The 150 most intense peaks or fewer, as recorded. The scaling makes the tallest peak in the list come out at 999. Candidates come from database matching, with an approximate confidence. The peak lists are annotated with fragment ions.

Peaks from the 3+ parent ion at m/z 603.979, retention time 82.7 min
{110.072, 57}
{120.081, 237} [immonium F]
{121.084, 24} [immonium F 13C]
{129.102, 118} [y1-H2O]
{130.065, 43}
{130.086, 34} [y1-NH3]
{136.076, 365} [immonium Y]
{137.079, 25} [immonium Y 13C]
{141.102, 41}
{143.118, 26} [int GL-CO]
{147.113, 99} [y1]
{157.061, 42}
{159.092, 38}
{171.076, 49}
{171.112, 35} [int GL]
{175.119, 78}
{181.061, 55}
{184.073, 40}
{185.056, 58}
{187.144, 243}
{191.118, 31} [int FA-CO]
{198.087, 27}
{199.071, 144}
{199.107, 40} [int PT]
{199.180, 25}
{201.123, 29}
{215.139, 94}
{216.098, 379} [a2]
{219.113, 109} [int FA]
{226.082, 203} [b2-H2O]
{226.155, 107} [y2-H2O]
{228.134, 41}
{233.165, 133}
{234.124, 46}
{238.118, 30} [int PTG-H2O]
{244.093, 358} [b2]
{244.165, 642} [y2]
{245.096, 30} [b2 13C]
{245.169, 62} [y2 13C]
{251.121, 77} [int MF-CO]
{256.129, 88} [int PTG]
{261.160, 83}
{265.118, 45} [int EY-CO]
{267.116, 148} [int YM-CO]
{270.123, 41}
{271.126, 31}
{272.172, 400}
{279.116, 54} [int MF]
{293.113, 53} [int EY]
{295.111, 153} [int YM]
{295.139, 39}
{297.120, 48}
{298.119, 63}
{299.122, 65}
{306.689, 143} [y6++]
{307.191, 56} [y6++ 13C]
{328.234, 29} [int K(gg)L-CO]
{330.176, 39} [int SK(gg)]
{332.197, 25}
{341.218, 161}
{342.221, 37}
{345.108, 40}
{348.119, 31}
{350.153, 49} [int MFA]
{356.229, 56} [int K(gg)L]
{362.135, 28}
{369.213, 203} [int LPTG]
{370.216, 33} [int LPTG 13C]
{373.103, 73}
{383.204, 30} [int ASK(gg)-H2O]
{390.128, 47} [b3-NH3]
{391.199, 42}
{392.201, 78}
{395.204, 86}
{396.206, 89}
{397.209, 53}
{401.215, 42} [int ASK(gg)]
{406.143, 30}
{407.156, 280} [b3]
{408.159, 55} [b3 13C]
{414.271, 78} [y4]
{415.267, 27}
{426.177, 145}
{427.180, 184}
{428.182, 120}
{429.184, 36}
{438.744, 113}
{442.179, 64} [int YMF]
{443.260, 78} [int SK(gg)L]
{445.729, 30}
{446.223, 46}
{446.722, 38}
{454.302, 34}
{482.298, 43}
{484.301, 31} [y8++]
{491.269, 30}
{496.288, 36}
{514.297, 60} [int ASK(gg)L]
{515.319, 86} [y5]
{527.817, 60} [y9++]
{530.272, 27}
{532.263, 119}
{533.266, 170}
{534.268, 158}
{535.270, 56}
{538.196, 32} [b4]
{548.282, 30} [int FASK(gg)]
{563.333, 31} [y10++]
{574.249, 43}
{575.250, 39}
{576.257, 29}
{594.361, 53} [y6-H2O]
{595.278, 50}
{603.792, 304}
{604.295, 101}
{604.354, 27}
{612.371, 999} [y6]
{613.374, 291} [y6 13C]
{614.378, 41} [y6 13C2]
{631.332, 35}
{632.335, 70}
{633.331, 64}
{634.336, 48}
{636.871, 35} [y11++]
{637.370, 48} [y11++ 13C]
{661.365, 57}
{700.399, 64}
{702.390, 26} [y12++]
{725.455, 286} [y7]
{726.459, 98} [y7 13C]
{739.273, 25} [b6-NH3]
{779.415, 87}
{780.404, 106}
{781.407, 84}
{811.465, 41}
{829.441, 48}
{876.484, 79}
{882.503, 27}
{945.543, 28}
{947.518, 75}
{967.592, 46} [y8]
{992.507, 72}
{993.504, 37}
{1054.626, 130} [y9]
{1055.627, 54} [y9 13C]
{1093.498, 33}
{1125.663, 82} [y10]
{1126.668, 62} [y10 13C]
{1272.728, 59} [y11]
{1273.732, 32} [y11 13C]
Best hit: NEYMFASK(gg)LPTGLPK (99%)
Theoretical neutral mass: 1808.9131 Da; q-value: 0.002; Residues the ladder does not order: N1-E2, G12-L13

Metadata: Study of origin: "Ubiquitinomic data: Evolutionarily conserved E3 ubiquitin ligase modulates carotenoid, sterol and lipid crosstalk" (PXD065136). Organism(s): Phaffia rhodozyma. Recorded for this sample: strain: CBS 6938; genotype: wild type; material: cells; time: 12 h culture; extract: K-ε-GG ubiquitin remnant peptide enrichment. Proteolysis was carried out with trypsin. Instrument: Q Exactive HF-X (fragmentation by HCD).